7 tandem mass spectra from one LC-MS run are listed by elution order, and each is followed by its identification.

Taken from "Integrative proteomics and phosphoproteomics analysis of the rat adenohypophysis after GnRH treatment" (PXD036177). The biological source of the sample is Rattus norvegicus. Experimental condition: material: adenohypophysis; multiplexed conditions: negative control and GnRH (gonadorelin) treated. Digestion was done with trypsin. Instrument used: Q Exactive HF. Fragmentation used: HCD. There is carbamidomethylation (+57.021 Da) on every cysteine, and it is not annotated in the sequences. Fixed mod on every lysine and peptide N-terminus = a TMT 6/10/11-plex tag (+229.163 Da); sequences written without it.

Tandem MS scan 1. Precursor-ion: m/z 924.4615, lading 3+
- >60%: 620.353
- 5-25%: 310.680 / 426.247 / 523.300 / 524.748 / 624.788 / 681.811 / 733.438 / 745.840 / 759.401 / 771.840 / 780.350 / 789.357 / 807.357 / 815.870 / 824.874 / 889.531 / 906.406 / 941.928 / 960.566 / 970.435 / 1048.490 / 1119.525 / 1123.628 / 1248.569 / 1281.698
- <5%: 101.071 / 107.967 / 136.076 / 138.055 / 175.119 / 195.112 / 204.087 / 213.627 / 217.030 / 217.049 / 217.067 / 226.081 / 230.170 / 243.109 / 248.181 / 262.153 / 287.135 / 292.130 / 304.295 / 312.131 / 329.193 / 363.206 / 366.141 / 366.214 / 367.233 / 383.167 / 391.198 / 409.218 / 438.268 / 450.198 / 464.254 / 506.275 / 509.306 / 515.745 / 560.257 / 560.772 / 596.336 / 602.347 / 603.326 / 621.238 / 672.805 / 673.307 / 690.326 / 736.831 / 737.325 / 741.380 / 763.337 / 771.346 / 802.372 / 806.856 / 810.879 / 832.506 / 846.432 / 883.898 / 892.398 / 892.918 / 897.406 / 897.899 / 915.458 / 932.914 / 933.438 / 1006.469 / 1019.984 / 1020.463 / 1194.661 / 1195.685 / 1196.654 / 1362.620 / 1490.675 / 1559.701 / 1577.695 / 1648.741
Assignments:
175.12,y1+
329.19,y3+
426.25,y4+
213.63,y4++
523.30,y5+
262.15,y5++
620.35,y6+
310.68,y6++
733.44,y7+
832.51,y8+
889.53,y9+
960.57,y10+
1123.63,y11+
1194.66,y12+
1281.70,y13+
367.23,b1+
438.27,b2+
509.31,b3+
596.34,b4+
759.40,b5+
846.43,b6+
1048.49,b8+
524.75,b8++
1119.53,b9+
1248.57,b10+
624.79,b10++
1362.62,b11+
681.81,b11++
1490.68,b12+
745.84,b12++
1577.70,b13+
789.36,b13++
1648.74,b14+
824.87,b14++
906.41,b15++
941.93,b16++
970.44,b17++
409.22,y4-NH3+
506.28,y5-NH3+
603.33,y6-NH3+
915.46,b7-H2O+
515.75,b8-H2O++
672.81,b11-H2O++
736.83,b12-H2O++
737.33,b12-NH3++
1559.70,b13-H2O+
780.35,b13-H2O++
815.87,b14-H2O++
897.41,b15-H2O++
897.90,b15-NH3++
932.91,b16-H2O++
195.11,internal PP
243.11,internal NQ
287.14,internal QSA
292.13,internal YAG
391.20,internal YAGV
450.20,internal QSAY
101.07,immonium Q
136.08,immonium Y
230.17,whole tag
673.31,b11-H2O++ 13C
Proposed sequence: HAASYSSDAENQSAYAGVIPPPPGR (firm)

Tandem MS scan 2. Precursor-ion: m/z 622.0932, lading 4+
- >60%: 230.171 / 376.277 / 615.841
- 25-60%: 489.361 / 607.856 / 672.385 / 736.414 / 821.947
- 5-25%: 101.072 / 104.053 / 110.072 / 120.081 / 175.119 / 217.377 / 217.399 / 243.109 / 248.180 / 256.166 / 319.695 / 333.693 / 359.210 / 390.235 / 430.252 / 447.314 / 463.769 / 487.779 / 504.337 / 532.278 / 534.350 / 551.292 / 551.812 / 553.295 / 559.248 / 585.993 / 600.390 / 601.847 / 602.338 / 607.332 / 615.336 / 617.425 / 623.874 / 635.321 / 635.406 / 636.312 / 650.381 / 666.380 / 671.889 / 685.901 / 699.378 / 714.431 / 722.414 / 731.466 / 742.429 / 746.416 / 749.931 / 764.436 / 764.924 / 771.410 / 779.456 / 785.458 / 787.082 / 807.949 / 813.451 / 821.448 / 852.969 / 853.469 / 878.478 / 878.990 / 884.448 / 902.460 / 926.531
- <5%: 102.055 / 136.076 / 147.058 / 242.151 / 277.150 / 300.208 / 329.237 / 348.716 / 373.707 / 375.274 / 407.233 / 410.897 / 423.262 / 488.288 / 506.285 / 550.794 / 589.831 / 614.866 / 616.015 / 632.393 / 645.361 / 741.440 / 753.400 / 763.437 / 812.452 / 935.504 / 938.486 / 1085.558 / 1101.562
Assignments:
175.12,y1+
699.38,y6+
614.87,y9++
650.38,y10++
685.90,y11++
749.93,y13++
785.46,y14++
359.21,b1+
506.29,b2+
635.32,b3+
607.33,a3+
101.07,immonium Q
102.06,immonium E
120.08,immonium F
230.17,whole tag
Proposed sequence: EFEPPSAGAAATAKPGQEIR (good)

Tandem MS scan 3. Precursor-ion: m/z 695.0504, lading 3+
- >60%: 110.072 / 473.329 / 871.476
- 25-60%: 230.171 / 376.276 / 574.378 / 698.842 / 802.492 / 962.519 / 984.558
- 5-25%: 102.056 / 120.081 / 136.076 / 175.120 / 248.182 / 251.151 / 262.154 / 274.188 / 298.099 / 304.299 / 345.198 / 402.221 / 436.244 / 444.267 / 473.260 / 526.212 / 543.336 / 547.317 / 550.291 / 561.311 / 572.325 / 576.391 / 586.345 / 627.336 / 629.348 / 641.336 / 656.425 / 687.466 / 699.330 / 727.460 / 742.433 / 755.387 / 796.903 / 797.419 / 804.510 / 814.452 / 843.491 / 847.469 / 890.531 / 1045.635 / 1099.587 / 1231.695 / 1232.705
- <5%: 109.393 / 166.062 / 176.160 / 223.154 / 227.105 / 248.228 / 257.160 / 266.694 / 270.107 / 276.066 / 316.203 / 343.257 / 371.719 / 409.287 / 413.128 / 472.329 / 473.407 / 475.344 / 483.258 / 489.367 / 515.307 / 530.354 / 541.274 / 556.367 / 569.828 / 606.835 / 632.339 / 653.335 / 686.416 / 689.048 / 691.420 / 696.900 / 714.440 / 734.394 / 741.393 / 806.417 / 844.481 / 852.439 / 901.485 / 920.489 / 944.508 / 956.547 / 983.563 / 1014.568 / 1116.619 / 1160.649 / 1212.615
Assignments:
376.28,y1+
473.33,y2+
574.38,y3+
687.47,y4+
802.49,y5+
962.52,y6+
1099.59,y7+
550.29,y7++
606.84,y8++
402.22,b2+
515.31,b3+
629.35,b4+
742.43,b5+
871.48,b6+
984.56,b7+
561.31,b8++
641.34,b9++
698.84,b10++
755.39,b11++
556.37,y3-H2O+
944.51,y6-H2O+
796.90,b12-H2O++
714.44,a5+
689.05,precursor-H2O+++
251.15,internal LH
276.07,internal CD
298.10,internal HC
413.13,internal HCD
526.21,internal LHCD
102.06,immonium E
110.07,immonium H
230.17,whole tag
Proposed sequence: GDLNLELHCDLTPK (firm)
Another precursor seems to contribute: DVVLAYPEVR/2 at m/z 695.40, with y1+ 175.12, y2+ 274.19, b2+ 444.27, b3+ 543.34, b4+ 656.43, b5+ 727.46, y7+ 847.47, b8+ 1116.62

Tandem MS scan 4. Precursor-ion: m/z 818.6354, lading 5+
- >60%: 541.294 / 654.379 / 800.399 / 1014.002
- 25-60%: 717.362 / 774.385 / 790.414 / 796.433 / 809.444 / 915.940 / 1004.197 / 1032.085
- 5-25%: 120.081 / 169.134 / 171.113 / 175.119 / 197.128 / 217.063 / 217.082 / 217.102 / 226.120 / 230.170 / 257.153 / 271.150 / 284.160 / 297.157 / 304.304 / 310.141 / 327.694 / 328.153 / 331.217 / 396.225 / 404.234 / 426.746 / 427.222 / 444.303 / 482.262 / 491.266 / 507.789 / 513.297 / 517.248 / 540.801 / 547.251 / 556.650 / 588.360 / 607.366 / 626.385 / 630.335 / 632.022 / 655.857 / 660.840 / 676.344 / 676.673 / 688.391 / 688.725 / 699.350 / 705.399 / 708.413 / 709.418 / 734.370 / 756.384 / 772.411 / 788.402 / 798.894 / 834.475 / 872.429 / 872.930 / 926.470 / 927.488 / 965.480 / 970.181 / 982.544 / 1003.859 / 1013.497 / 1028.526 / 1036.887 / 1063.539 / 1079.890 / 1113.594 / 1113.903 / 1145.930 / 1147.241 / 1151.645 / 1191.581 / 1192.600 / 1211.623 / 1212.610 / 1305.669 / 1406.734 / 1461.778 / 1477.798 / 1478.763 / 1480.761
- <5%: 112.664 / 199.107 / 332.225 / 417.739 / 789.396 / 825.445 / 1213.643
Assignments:
175.12,y1+
547.25,y4+
660.84,y9++
734.37,y10++
798.89,y11++
872.43,y12++
915.94,y13++
965.48,y14++
1014.00,y15++
676.34,y15+++
1063.54,y16++
1211.62,y19++
970.18,y21+++
1003.86,y22+++
1036.89,y23+++
1079.89,y24+++
1113.59,y25+++
1145.93,y26+++
404.23,b2+
541.29,b3+
271.15,b3++
654.38,b4+
327.69,b4++
426.75,b6++
491.27,b7++
540.80,b8++
834.48,b11++
556.65,b11+++
982.54,b14++
1032.09,b15++
688.39,b15+++
1305.67,b29+++
417.74,b6-H2O++
482.26,b7-H2O++
513.30,a3+
626.39,a4+
169.13,internal VP-CO
171.11,internal AV
197.13,internal VP
199.11,internal PT
226.12,internal PQ
284.16,internal PVS
297.16,internal PQA
310.14,internal PTE-H2O
328.15,internal PTE
396.23,internal PQAV
427.22,internal PTEV
588.36,internal TEK
120.08,immonium F
230.17,whole tag
676.67,y15+++ 13C
688.73,b15+++ 13C
1004.20,y22+++ 13C
Proposed sequence: SSHLPTEVTEKPQAVPVSFEFTEAKDENER (firm)

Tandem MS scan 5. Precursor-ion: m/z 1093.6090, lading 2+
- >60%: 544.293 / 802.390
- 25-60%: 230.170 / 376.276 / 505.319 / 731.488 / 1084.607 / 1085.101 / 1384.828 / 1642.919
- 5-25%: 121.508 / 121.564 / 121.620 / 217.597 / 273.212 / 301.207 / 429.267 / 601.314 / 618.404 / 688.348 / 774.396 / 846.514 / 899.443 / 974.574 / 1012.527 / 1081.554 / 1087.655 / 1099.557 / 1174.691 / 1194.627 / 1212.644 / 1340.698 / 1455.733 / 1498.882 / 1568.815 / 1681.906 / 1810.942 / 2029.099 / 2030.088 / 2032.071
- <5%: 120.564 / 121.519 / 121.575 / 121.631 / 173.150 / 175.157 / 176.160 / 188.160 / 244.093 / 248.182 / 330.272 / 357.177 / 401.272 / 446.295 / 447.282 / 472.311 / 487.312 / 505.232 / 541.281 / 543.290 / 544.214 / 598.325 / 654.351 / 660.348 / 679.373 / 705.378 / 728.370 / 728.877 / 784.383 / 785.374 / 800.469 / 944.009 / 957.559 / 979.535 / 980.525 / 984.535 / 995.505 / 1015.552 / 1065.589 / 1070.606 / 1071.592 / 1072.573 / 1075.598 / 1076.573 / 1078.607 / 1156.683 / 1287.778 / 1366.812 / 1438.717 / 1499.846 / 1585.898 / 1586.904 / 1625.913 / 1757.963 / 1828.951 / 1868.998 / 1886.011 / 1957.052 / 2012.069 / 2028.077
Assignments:
376.28,y1+
505.32,y2+
618.40,y3+
731.49,y4+
846.51,y5+
974.57,y6+
1087.66,y7+
1174.69,y8+
1287.78,y9+
1384.83,y10+
1498.88,y11+
1585.90,y12+
1642.92,y13+
1757.96,y14+
1886.01,y15+
301.21,b1+
429.27,b2+
544.29,b3+
601.31,b4+
688.35,b5+
802.39,b6+
899.44,b7+
1012.53,b8+
1099.56,b9+
1212.64,b10+
1340.70,b11+
1455.73,b12+
1568.82,b13+
1681.91,b14+
1810.94,b15+
487.31,y2-H2O+
1156.68,y8-H2O+
1366.81,y10-H2O+
1869.00,y15-NH3+
784.38,b6-H2O+
995.51,b8-NH3+
1081.55,b9-H2O+
1194.63,b10-H2O+
273.21,a1+
401.27,a2+
660.35,a5+
774.40,a6+
984.54,a8+
1084.61,precursor-H2O++
1085.10,precursor-NH3++
244.09,internal QD
357.18,internal LQD
654.35,internal PLSLQD
230.17,whole tag
1586.90,y12+ 13C
Proposed sequence: AQDGSNPLSLQDLIEK (firm)

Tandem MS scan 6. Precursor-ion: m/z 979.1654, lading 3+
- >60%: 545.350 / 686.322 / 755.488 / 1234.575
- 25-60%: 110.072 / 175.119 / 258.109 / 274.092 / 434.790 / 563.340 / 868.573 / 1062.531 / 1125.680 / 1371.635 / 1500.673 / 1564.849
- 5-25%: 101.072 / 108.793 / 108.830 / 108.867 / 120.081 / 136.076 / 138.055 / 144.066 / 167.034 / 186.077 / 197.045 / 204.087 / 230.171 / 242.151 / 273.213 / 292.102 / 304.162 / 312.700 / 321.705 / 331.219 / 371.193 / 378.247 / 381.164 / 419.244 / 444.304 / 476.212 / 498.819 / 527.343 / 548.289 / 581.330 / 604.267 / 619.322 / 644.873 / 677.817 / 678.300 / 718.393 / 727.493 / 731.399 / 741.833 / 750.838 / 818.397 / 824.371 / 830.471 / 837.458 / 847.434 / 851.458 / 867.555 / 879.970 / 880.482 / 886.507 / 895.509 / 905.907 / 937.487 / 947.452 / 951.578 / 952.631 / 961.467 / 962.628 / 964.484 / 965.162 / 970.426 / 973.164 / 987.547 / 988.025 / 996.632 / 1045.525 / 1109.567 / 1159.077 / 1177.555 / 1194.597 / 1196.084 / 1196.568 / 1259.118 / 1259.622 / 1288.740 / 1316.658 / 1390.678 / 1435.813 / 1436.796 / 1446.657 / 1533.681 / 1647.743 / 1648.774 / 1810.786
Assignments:
175.12,y1+
419.24,y3+
548.29,y4+
619.32,y5+
718.39,y6+
847.43,y7+
961.47,y8+
1062.53,y9+
1177.56,y10+
1234.58,y11+
1371.64,y12+
686.32,y12++
1500.67,y13+
750.84,y13++
1647.74,y14+
824.37,y14++
1810.79,y15+
905.91,y15++
970.43,y16++
1196.08,y20++
331.22,b1+
444.30,b2+
545.35,b3+
755.49,b5+
868.57,b6+
996.63,b7+
1125.68,b8+
1288.74,b9+
1435.81,b10+
1564.85,b11+
851.46,b12++
879.97,b13++
937.49,b14++
1159.08,b18++
1194.60,b19++
1259.12,b20++
677.82,y12-NH3++
741.83,y13-H2O++
527.34,b3-H2O+
727.49,a5+
973.16,precursor-H2O+++
242.15,internal IQ
258.11,internal QE
371.19,internal IQE
581.33,internal PIIQE
101.07,immonium Q
110.07,immonium H
120.08,immonium F
136.08,immonium Y
230.17,whole tag
1259.62,b20++ 13C
Proposed sequence: TLTPIIQEYFEHGDTNEVAEMLR (firm)

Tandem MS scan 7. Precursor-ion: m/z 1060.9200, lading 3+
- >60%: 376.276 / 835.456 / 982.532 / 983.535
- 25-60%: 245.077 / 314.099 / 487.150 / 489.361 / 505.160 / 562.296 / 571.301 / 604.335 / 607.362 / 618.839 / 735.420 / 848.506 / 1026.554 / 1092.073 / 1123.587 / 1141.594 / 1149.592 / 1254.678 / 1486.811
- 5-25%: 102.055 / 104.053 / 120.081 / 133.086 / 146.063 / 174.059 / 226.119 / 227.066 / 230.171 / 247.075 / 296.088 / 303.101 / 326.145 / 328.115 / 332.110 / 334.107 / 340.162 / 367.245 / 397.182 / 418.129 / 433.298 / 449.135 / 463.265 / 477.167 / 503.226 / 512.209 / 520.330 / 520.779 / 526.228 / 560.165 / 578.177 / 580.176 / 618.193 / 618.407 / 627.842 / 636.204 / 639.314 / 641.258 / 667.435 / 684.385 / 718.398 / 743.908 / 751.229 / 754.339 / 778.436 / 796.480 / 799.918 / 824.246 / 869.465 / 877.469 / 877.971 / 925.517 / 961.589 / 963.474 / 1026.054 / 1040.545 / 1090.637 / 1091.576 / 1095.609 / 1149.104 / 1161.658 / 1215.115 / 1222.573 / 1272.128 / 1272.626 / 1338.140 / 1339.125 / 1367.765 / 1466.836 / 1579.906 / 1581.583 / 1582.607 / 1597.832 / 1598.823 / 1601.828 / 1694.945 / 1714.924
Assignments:
376.28,y1+
433.30,y2+
520.33,y3+
607.36,y4+
735.42,y5+
848.51,y6+
961.59,y7+
1090.64,y8+
1486.81,y12+
743.91,y12++
1601.83,y13+
1714.92,y14+
667.44,b5+
796.48,b6+
925.52,b7+
1040.55,b8+
1141.59,b9+
1254.68,b10+
1367.77,b11+
1466.84,b12+
1579.91,b13+
1694.95,b14+
718.40,y5-NH3+
1123.59,b9-H2O+
326.15,internal PNN
397.18,internal PNNA
526.23,internal PNNAE
639.31,internal PNNAEI
102.06,immonium E
230.17,whole tag
Proposed sequence: GLGPIEEDTILVIDPNNAEILQSSGK (firm)